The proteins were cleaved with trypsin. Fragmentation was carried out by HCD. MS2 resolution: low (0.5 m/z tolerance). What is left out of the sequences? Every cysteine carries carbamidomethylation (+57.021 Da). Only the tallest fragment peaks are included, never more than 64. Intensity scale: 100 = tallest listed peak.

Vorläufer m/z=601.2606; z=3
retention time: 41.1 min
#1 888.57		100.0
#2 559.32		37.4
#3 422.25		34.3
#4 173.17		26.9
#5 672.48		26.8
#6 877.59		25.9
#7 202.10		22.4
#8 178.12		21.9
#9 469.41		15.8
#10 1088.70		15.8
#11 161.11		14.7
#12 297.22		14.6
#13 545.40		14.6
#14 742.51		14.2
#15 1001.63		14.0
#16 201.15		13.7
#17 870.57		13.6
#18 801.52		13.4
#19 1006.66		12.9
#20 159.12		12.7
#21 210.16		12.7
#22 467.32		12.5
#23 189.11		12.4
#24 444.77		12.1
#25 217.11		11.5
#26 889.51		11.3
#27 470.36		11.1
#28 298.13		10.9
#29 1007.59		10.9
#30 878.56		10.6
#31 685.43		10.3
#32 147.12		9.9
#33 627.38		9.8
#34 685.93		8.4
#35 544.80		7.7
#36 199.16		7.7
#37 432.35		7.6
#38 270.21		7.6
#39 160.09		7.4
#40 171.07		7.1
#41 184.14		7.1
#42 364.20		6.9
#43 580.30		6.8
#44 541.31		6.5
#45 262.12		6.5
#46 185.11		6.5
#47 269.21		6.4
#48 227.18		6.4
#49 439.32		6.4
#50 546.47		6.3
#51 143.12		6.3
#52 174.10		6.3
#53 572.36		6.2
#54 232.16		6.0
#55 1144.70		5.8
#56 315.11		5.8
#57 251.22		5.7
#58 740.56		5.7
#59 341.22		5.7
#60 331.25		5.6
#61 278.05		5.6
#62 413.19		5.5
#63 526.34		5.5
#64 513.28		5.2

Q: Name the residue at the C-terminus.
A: R (arginine).

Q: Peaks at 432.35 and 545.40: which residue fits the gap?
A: gap=113.05; residue=leucine or isoleucine (L/I); residue mass=113.08

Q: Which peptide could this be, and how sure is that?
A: TSEDPEHEGCDLSLGR
Est. probability: 99%

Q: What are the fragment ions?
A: 161.11 = a2 | 171.07 = b2-H2O | 173.17 = y3++ | 189.11 = b2 | 217.11 = y4++ or b4++ | 232.16 = y2 | 432.35 = y4 | 439.32 = y8++ | 545.40 = y5 | 546.47 = y5 13C | 685.43 = y12++ | 877.59 = y8 | 878.56 = y8 13C | 1006.66 = y9

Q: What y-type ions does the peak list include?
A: y2, y3, y4, y5, y8, y9 and y12.